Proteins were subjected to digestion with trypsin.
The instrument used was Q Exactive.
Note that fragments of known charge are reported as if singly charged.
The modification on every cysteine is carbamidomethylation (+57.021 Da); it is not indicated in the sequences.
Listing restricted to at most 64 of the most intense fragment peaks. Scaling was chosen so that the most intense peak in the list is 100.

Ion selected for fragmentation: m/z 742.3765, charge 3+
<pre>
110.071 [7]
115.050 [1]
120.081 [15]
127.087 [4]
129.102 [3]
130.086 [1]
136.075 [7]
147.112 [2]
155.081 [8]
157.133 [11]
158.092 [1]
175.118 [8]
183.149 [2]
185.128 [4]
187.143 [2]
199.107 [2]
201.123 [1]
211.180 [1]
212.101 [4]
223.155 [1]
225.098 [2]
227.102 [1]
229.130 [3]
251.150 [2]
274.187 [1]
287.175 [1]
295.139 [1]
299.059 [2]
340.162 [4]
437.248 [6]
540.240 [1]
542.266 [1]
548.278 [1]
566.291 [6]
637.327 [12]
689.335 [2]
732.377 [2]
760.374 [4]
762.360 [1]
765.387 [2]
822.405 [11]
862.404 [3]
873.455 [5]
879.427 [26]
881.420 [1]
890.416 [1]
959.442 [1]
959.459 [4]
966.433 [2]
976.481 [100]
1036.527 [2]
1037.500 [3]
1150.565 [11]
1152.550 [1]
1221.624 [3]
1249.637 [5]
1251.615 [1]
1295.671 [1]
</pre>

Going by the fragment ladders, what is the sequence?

The precursor's neutral mass is 2224.108 Da, given m/z 742.3765 and charge 3+.

The y ions, taken from the C-terminus, build up from water plus a proton (19.018):
y1 175.118: +156.100 = R
y2 274.187: +99.069 = V
y3 437.248: +163.061 = Y
y4 566.291: +129.043 = E
y5 637.327: +71.036 = A
y6 765.387: +128.060 = Q
y7 822.405: +57.018 = G
y8 879.427: +57.022 = G
y9 976.481: +97.054 = P
The last y ion falls 1248.63 short of MH+, which corresponds to a gap that this step does not resolve

b series | from N-terminus | start H+ (1.007):
b2 185.128: +184.121 = a gap (could be A + L/I, in either order)
b? 760.374: +575.246 = a gap that this step does not resolve
b? 873.455: +113.081 = L/I
b? 1036.527: +163.072 = Y
b? 1150.565: +114.038 = maybe N, or G + G
b? 1249.637: +99.072 = V

Combined: [184.121][575.246]LY[114.038]VPGGQAEYVR. These steps give only the mass of each gap. Leu and Ile weigh the same, so both are written L.

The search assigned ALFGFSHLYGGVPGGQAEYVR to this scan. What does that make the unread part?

184.121: AL, 184.121 by calculation
575.246: FGFSH, 575.249 by calculation
114.038: GG, 114.043 by calculation
Peptide mass: 2224.107 Da (calculated).

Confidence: 99%
Fragment assignments:
110.07,imm H
115.05,int GG
120.08,imm F
127.09,int PG-CO
136.08,imm Y
155.08,int PG
157.13,a2
158.09,y1-NH3
175.12,y1
185.13,b2
212.10,int PGG
223.16,int HL-CO
225.10,int SH
251.15,int HL
274.19,y2
340.16,int PGGQ
437.25,y3
540.24,int PGGQAE
548.28,y4-H2O
566.29,y4
637.33,y5
732.38,a7
760.37,b7
765.39,y6
822.41,y7
862.40,y8-NH3
873.46,b8
879.43,y8
959.46,y9-NH3
976.48,y9
1036.53,b9
1150.57,b11
1249.64,b12